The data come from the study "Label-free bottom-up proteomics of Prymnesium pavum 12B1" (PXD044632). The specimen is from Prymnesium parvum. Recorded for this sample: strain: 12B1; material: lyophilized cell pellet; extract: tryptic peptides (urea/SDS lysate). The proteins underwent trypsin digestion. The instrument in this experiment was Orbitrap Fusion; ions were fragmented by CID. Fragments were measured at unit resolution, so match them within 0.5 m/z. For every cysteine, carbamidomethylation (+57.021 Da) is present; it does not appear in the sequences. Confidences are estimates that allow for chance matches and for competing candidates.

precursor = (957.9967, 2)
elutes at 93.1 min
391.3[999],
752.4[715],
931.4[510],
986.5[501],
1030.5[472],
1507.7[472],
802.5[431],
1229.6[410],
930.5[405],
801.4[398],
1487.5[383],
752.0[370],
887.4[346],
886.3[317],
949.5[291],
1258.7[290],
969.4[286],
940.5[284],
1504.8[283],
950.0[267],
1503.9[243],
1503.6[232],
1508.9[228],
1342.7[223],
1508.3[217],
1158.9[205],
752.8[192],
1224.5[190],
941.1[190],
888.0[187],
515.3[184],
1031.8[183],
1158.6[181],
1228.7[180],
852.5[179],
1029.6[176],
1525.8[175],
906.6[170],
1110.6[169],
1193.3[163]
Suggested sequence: GSMNALIAQVEPSTVVNGK
Confidence: 0.90
Alternatives: none
Theoretical neutral mass: 1913.9881 Da | Intensity explained: 17% | Bond coverage: 5 of 18 | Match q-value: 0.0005 | Protein: H(+)-exporting diphosphatase (AB1Y20_001692, A0AB34K908) | Position in protein: 721-739 | Taxon: Prymnesium parvum | Neutral mass: 1913.979 Da | Residues the ladder does not order: G1-N4, A5-I7, A8-Q9, P12-K19
Assigned peaks: 515.3 is y10++, 801.4 is y8+, 886.3 is b9+ or y17++, 930.5 is y9+, 950.0 is parent-NH3++, 1029.6 is y10+, 1228.7 is y12+, 1525.8 is y15+